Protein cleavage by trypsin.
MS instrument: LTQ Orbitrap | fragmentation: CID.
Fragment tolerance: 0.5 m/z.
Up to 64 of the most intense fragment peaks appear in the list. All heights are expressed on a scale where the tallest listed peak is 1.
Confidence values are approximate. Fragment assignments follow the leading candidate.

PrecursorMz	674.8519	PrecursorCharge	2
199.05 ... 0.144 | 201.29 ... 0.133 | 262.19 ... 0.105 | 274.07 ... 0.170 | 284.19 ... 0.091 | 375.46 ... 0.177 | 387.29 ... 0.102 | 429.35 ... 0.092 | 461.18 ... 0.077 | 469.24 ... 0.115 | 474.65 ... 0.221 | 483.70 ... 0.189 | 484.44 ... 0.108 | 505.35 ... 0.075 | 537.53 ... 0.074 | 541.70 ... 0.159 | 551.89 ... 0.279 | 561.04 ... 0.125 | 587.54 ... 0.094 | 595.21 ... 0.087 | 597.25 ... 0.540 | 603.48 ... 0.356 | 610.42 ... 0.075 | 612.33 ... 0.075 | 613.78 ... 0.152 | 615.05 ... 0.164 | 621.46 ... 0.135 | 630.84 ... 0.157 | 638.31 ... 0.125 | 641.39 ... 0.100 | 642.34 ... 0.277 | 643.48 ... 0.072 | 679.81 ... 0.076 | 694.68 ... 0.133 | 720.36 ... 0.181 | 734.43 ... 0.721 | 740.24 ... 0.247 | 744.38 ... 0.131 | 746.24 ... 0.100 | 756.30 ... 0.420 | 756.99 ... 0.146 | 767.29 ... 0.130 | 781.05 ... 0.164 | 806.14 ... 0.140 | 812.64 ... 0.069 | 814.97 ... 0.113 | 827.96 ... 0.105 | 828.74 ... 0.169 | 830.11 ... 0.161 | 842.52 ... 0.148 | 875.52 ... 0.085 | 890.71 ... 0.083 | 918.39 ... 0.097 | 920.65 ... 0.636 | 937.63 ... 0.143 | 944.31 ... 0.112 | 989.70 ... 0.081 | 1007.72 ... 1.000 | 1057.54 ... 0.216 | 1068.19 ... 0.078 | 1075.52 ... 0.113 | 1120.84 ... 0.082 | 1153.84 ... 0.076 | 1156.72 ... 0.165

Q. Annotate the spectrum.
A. y2 +VR (274.07), y3 +I (387.29), y4 +S (474.65), y5 +E (603.48), y6 +M (734.43), y7 +W (920.65), y7 2+ (461.18), y8 +S (1007.72), y9 +L (1120.84), y9 2+ (561.04), b4 (429.35), b7 +WME (875.52), b9 +SI (1075.52), y8-H2O (989.70), b9-H2O (1057.54), b10-H2O (1156.72), a2 (201.29)

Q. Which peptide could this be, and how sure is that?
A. DLLSWMESIVR [0.99]

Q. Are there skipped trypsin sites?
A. None.

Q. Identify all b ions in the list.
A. b4, b7 and b9.